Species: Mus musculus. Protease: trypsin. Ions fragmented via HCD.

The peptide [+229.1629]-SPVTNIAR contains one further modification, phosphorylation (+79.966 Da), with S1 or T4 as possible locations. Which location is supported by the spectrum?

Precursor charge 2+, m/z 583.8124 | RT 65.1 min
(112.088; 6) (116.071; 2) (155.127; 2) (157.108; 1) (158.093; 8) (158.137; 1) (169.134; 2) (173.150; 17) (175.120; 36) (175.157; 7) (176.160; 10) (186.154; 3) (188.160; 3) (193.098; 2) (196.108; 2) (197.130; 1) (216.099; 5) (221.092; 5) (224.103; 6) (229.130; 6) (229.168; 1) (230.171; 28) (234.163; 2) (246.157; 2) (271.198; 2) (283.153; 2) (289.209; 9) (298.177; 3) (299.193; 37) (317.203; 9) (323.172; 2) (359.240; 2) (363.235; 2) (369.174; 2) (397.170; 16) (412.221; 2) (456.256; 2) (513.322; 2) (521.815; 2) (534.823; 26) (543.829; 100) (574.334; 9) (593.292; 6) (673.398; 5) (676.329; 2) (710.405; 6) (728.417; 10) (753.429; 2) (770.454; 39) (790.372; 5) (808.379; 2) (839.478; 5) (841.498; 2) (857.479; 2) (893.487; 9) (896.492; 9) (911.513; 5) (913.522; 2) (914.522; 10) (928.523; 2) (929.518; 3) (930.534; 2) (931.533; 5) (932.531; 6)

Judged by b1 at 397.170, y5 at 574.334 and y7 at 770.454, the fit is to S1 and not to T4. Site assignment: S1 ([+229.1629]-S[+79.9663]PVTNIAR).

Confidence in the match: 0.99
Interpreted peaks: Imm-R-NH3 at 112.09 | y1-H2O at 157.11 | y1-NH3 at 158.09 | y1 at 175.12 | y2-NH3 at 229.13 | cleaved tag at 230.17 | y2 at 246.16 | internal PVT at 298.18 | y3 at 359.24 | a1 at 369.17 | b1 at 397.17 | internal PVTN at 412.22 | y4-NH3 at 456.26 | precursor-H3PO4^2 at 534.82 | y5 at 574.33 | b3 at 593.29 | y6 at 673.40 | b4-H2O at 676.33 | b5-H3PO4 at 710.41 | y7-NH3 at 753.43 | y7 at 770.45 | b5-H2O at 790.37 | b5 at 808.38